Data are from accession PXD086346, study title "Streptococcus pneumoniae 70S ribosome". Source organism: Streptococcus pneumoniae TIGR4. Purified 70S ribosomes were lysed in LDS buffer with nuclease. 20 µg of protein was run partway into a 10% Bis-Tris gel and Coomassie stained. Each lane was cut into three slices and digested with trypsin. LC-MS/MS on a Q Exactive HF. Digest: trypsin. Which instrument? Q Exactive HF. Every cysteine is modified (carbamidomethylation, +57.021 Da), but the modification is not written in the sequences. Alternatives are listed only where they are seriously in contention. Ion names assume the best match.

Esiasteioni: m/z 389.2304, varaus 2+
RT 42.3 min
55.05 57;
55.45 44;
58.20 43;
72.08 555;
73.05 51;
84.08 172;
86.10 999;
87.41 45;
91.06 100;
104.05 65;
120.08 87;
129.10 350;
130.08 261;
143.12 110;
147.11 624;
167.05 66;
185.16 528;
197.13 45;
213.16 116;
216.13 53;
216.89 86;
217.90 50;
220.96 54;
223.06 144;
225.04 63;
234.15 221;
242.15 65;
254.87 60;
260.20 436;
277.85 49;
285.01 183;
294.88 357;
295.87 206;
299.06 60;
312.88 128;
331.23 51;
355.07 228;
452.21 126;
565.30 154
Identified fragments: 147.11 = y1, 234.15 = y2, 452.21 = y4, 565.30 = y5, 213.16 = b2, 129.10 = y1-H2O, 216.13 = y2-H2O, 185.16 = a2, 72.08 = imm. V, 84.08 = imm. K-NH3, 86.10 = imm. L/I, 104.05 = imm. M
First choice: VLLSMSK
Confidence: probable, 90%
Competing matches: -
Elemental formula: C34H64N8O10S
Calculated monoisotopic mass: 776.4466 Da
Intensity explained: 56%
Bond coverage: 4 of 6
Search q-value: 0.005
Precursor neutral mass: 776.446 Da